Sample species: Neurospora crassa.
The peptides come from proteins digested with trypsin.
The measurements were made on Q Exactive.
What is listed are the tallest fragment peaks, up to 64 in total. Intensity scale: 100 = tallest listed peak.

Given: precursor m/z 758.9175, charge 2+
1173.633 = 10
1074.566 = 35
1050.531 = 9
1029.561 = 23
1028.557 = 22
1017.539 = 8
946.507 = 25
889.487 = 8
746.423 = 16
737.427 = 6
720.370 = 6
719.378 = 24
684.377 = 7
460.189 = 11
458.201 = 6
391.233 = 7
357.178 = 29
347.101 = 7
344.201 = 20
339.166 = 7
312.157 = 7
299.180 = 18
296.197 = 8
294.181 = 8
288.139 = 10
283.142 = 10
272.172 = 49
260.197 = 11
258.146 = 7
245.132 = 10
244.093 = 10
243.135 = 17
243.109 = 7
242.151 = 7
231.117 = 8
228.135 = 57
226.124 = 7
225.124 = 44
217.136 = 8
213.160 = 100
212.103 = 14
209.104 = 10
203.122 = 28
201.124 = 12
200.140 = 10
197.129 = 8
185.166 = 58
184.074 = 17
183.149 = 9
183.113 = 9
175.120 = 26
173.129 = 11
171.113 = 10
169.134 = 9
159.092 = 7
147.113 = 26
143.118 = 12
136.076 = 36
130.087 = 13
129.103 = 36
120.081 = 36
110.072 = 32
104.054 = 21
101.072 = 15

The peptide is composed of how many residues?
It contains 15 residues.

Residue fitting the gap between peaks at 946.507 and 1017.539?
The interval measures 71.032 and matches alanine (A), residue mass 71.037.

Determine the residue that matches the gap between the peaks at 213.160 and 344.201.
The difference is 131.041, which corresponds to methionine (M), residue mass 131.040.

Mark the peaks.
104.054: imm M, 129.103: y1-H2O, 130.087: y1-NH3, 147.113: y1, 185.166: a2, 213.160: b2, 228.135: internal VGA, 243.109: internal GAGG, 260.197: y2, 288.139: internal MVG, 344.201: b3, 347.101: internal GC[Carbamidomethyl]E, 460.189: internal IGC[Carbamidomethyl]E, 719.378: y6, 889.487: y8, 946.507: y9, 1017.539: y10, 1074.566: y11, 1173.633: y12

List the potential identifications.
VLMVGAGGIGC[Carbamidomethyl]ELLK, 0.99

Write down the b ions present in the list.
b2 and b3.

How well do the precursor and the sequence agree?
The theoretical m/z is 758.9149, which gives an error of +3.4 ppm.

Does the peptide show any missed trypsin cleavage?
The peptide contains none.

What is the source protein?
Ubiquitin-activating enzyme E1 3 (NCU03526, V5IMY0), residues 52 to 66.